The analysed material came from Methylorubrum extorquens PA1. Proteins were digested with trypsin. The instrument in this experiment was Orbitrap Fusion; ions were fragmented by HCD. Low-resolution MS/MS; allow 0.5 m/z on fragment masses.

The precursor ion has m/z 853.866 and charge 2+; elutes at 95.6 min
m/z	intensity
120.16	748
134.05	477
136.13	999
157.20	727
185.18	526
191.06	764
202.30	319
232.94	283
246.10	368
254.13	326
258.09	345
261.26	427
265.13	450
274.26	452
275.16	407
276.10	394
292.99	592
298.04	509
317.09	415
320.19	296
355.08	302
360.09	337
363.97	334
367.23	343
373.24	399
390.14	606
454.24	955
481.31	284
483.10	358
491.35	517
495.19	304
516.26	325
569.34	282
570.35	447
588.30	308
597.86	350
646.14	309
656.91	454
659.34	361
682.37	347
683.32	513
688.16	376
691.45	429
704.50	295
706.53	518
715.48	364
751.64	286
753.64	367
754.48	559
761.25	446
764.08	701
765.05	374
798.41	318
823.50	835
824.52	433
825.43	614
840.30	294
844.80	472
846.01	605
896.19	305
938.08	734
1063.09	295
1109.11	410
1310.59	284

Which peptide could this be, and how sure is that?
IFETPYSWAEYEGD
Confidence: 0.99

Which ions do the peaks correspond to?
136.13,imm(Y)
191.06,y_2
120.16,imm(F)
390.14,b_3
491.35,b_4
683.32,y_6
134.05,y_1
844.80,prec-H2O 2+
570.35,b_5-H2O
261.26,b_2
483.10,y_4
588.30,b_5
320.19,y_3
751.64,b_6
232.94,a_2